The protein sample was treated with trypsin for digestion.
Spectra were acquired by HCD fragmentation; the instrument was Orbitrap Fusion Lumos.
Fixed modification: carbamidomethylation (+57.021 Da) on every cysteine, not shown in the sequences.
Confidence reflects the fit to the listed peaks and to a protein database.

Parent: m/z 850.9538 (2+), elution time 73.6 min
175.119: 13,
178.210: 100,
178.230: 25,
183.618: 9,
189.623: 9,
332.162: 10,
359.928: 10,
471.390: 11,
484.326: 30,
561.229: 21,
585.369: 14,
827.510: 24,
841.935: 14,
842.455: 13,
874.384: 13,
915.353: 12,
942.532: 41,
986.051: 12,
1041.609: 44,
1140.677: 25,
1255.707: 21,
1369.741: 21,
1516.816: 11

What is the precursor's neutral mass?
1699.893 Da. Working: subtract the proton mass 1.00728 from the m/z, then multiply by 2.

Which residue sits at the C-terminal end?
Arginine, R.

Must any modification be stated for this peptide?
Yes, it has a diglycine remnant of ubiquitin on K9.

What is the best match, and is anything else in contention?
1) SPFNDVVDK[GG]TPVIR 99%

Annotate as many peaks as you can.
1041.609 -> y8+; 942.532 -> y7+; 484.326 -> y4+; 1140.677 -> y9+; 827.510 -> y6+; 561.229 -> b5+; 1369.741 -> y11+; 1255.707 -> y10+; 841.935 -> parent-H2O++; 585.369 -> y5+; 874.384 -> b8+; 175.119 -> y1+; 842.455 -> parent-NH3++; 1516.816 -> y12+; 332.162 -> b3+

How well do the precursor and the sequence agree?
m/z calculated: 850.9519. Resulting error: +2.2 ppm.

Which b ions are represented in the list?
b3, b5 and b8.

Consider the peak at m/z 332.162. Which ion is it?
That peak, m/z 332.162, is b3+: the first 3 residues (SPF), charge 1+.

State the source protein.
E3 ubiquitin-protein ligase RNF213 (RNF213, Q63HN8), residues 4118 to 4131.